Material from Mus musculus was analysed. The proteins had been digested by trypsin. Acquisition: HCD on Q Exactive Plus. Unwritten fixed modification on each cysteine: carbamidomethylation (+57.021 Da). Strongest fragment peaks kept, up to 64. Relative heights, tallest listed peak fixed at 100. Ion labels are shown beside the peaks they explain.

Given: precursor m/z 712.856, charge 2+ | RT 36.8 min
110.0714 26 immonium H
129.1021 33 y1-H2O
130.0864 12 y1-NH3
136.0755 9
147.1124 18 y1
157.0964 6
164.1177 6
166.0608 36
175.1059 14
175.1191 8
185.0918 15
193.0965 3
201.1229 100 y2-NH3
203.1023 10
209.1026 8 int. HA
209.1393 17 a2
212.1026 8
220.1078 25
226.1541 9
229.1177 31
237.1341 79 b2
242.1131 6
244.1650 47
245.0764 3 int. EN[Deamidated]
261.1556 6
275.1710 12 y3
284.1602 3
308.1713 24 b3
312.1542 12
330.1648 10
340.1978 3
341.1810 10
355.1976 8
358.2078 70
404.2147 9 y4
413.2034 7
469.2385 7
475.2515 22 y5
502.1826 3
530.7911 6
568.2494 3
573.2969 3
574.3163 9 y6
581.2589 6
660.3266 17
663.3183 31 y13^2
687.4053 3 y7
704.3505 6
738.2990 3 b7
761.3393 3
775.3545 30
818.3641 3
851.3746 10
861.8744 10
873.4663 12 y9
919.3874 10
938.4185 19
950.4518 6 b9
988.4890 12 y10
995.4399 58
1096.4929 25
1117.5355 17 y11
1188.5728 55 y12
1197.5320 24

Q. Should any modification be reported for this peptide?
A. Yes, the peptide bears deamidation on N5.

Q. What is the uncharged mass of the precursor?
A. The calculation (m/z − 1.00728) × 2 returns 1423.697 Da.

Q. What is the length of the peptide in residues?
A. The peptide is 14 residues long.

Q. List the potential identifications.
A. VHAEN[Deamidated]GELVAEGAK
Assignment confidence: confident, 99%